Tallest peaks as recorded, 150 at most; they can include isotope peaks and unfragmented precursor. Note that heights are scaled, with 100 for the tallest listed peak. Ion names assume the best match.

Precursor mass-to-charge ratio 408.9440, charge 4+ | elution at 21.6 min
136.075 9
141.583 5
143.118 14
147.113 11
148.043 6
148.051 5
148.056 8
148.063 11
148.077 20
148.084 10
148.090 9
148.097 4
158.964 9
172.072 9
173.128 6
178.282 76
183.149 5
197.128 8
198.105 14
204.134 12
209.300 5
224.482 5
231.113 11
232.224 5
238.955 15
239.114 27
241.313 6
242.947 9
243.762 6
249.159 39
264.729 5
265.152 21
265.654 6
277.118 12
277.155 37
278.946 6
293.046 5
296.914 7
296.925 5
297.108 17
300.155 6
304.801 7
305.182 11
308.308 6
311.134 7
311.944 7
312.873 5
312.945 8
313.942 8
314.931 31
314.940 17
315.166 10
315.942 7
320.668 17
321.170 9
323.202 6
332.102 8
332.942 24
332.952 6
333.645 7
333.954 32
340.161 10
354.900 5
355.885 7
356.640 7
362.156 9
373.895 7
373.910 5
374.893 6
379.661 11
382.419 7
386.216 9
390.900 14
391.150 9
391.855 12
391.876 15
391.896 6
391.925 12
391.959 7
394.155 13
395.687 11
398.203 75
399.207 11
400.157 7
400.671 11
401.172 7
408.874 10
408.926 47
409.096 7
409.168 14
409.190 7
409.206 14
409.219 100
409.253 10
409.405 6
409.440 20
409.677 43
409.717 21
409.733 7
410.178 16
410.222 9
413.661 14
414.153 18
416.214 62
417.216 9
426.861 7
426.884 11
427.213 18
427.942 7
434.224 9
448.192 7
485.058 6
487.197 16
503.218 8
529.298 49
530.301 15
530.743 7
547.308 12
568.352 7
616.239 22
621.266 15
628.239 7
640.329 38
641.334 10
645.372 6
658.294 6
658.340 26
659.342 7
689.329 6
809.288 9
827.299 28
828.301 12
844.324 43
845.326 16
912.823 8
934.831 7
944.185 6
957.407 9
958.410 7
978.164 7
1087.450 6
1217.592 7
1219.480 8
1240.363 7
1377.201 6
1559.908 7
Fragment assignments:
147.11: y1
204.13: y2
239.11: b2
265.15: y5-H2O^2+
265.65: y5-H2O^2+ isotope
300.16: internal GIE
305.18: y3
340.16: b3
356.64: b6-H2O^2+
386.22: y7-H2O^2+
394.16: b7^2+
413.66: b8-H2O^2+
414.15: b8-NH3^2+
416.21: y4-H2O
417.22: y4-H2O isotope
434.22: y4
487.20: b4
529.30: y5-H2O
530.30: y5-H2O isotope
547.31: y5
616.24: b5
658.34: y6-H2O
659.34: y6-H2O isotope
827.30: b8-NH3
828.30: b8-NH3 isotope
844.32: b8
845.33: b8 isotope
957.41: b9
958.41: b9 isotope
Top candidate: THTM(+15.99)ENGGIELETGK [0.99]
Modifications: oxidation on M4
Elemental formula: C66H109N19O27S
Mass error: +0.5 ppm
Explained intensity: 26%
Backbone bonds with an ion: 12 of 14
Protein's organism: Bacillus subtilis
Observed mass: 1631.747 Da
Residues whose order the peaks leave open: T1-H2, N6-G7

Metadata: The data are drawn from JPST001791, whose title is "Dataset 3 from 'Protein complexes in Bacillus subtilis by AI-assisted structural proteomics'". Sample: Bacillus subtilis subsp. subtilis str. 168. Recorded for this sample: strain: 168; material: cells, soluble proteome; treatment: in-cell crosslinking with DSSO; extract: crosslinked peptides enriched by cation exchange and size exclusion chromatography. Peptides were generated by digestion with trypsin. MS used: Orbitrap Fusion Lumos.